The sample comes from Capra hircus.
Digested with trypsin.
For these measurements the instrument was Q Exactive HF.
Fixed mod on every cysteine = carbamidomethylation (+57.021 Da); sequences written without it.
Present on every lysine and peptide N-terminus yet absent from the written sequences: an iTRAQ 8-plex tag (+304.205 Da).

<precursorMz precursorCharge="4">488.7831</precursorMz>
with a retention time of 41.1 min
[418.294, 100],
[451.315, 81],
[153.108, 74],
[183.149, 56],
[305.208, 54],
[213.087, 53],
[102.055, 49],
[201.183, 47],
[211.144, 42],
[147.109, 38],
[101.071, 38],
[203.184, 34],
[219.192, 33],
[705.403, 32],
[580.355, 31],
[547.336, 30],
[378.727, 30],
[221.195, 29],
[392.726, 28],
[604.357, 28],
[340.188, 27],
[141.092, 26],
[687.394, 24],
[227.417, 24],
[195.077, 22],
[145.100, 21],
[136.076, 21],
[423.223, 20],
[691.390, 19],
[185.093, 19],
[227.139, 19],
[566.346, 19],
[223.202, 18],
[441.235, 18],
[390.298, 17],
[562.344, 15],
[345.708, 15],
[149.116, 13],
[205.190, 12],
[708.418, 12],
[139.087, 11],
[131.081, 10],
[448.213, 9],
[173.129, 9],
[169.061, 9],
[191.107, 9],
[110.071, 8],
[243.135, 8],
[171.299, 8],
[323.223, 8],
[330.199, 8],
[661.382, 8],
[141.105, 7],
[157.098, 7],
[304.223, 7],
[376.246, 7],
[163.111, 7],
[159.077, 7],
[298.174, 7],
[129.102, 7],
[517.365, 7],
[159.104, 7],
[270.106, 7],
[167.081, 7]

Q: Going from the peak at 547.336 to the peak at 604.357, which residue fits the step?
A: The separation is 57.021, consistent with glycine (G) at residue mass 57.021.

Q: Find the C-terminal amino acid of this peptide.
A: Lysine, written K.

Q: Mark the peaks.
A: 451.315 y1 +K, 580.355 y2 +E, 708.418 y3 +Q, 418.294 b1 +I, 547.336 b2 +E, 604.357 b3 +G, 705.403 b4 +T, 562.344 y2-H2O, 691.390 y3-NH3, 345.708 y3-H2O++, 687.394 b4-H2O, 390.298 a1, 441.235 internal TPLE, 101.071 Q immonium, 102.055 E immonium, 305.208 cleaved tag

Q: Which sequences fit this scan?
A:
- IEGTPLETVQEK: 99%

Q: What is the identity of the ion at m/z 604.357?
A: mz=604.357; ion=b3; description=the first 3 residues (IEG), charge 1+